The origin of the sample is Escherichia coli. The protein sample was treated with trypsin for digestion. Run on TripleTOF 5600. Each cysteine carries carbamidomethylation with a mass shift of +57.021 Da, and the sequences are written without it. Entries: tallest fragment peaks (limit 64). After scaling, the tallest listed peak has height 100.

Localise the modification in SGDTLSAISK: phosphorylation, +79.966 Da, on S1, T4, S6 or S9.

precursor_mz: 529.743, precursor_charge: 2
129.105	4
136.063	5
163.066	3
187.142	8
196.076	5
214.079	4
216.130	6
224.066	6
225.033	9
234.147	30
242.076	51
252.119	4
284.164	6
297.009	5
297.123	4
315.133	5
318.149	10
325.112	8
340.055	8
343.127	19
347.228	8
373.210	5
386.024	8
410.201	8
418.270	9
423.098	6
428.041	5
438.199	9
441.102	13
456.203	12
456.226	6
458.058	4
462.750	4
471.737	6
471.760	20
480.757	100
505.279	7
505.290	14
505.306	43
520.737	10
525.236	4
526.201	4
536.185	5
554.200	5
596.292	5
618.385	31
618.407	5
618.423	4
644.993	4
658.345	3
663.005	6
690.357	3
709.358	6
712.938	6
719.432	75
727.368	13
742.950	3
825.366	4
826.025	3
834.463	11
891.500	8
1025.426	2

Putting the modification on S1 matches b3 at 340.055, y7 at 719.432 and y8 at 834.463; putting it on T4 does not. The evidence from y5 at 505.306, y6 at 618.385 and y7 at 719.432 fits S1 and not S6. It is S1, and not S9, that fits y5 at 505.306, y6 at 618.385 and y7 at 719.432. The modification is on S1: S(ph)GDTLSAISK.

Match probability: 0.99
Fragment matches: 216.13 -> y2-H2O, 234.15 -> y2, 242.08 -> b3-H3PO4, 340.06 -> b3, 343.13 -> b4-H3PO4, 347.23 -> y3, 373.21 -> int TLSA, 418.27 -> y4, 423.10 -> b4-H2O, 441.10 -> b4, 456.20 -> b5-H3PO4, 480.76 -> prec-H3PO4 2+, 505.31 -> y5, 520.74 -> prec-H2O 2+, 536.19 -> b5-H2O, 618.39 -> y6, 719.43 -> y7, 727.37 -> b8-H3PO4, 834.46 -> y8